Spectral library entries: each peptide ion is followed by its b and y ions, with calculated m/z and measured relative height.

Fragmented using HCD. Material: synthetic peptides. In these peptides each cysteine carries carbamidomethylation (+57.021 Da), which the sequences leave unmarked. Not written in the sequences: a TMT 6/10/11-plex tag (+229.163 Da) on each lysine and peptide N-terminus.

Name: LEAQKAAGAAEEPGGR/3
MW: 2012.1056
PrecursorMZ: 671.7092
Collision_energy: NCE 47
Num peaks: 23
175.119 26 y1
232.140 4 y2
289.162 3 y3
343.254 23 b1
386.215 100 y4
472.297 33 b2
514.829 12 b5++
515.257 13 y5
543.334 15 b3
550.347 9 b6++
585.866 6 b7++
614.377 17 b8++
644.300 2 y6
649.895 12 b9++
671.393 16 b4
685.414 6 b10++
715.337 4 y7
749.935 3 b11++
771.415 1 y14++
786.374 3 y8
843.396 6 y9
914.433 6 y10
985.470 7 y11

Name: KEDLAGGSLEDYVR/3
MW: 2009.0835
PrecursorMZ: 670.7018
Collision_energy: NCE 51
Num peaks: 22
175.119 69 y1
274.187 8 y2
294.218 4 b1++
358.739 10 b2++
416.252 100 b3++
437.251 45 y3
472.794 12 b4++
508.313 11 b5++
536.824 14 b6++
552.278 9 y4
565.335 18 b7++
587.428 3 b1
608.851 9 b8++
681.320 3 y5
716.471 2 b2
794.404 1 y6
831.498 11 b3
944.582 2 b4
995.479 2 y9
1066.516 1 y10
1129.662 1 b7
1179.600 3 y11

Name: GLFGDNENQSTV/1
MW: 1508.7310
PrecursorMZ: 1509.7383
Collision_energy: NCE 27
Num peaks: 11
287.192 6 b1
400.276 16 b2
547.344 34 b3
604.366 11 b4
719.393 100 b5
833.435 20 b6
962.478 51 b7
1076.521 27 b8
1204.580 58 b9
1291.612 27 b10
1392.659 27 b11

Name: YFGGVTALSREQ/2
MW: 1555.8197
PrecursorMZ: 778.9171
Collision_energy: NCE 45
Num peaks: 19
147.076 19 y1
276.119 7 y2
393.234 100 b1
432.220 12 y3
519.252 10 y4
540.302 26 b2
597.323 25 b3
632.336 6 y5
641.361 2 b10++
654.345 81 b4
703.373 8 y6
753.413 34 b5
804.421 3 y7
854.461 24 b6
925.498 11 b7
960.511 2 y9
1017.532 5 y10
1038.582 2 b8
1164.601 5 y11

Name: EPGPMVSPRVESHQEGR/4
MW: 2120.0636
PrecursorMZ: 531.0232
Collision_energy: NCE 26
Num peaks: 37
175.119 6 y1
232.140 14 y2
313.654 6 y5++
357.170 11 y6++
359.213 31 b1
361.183 14 y3
398.871 1 y10+++
427.881 2 y11+++
456.266 3 b2
460.904 4 y12+++
471.225 5 y8++
489.242 31 y4
513.287 100 b3
536.935 9 y14+++
544.950 2 b13+++
549.276 1 y9++
587.637 3 b14+++
588.293 6 y16+++
590.821 2 b9++
597.802 19 y10++
626.300 5 y5
630.651 1 b15+++
640.355 2 b10++
641.318 46 y11++
690.853 63 y12++
704.876 19 b11++
741.380 24 b5
748.392 26 b12++
756.373 36 y13++
804.899 10 y14++
816.922 7 b13++
833.410 9 y15++
840.449 3 b6
842.375 2 y7
881.936 2 y16++
927.481 1 b7
941.444 3 y8

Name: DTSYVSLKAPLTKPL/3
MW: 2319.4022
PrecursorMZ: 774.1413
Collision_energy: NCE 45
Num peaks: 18
229.155 34 y2
345.197 100 b1
446.245 42 b2
533.277 75 b3
586.413 11 y3
676.895 28 b8++
687.460 9 y4
696.340 74 b4
712.414 10 b9++
760.940 2 b10++
795.409 47 b5
800.544 3 y5
817.482 2 b11++
882.441 41 b6
897.597 12 y6
968.634 3 y7
995.525 10 b7
1352.783 2 b8

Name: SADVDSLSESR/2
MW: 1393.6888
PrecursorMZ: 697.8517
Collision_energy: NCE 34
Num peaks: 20
175.119 28 y1
262.151 100 y2
317.202 20 b1
388.239 11 b2
391.194 3 y3
478.226 5 y4
503.266 67 b3
591.310 3 y5
602.335 11 b4
678.342 85 y6
717.362 72 b5
793.369 5 y7
804.394 15 b6
892.437 26 y8
917.478 8 b7
1004.510 6 b8
1007.464 5 y9
1078.501 6 y10
1133.552 13 b9
1220.584 4 b10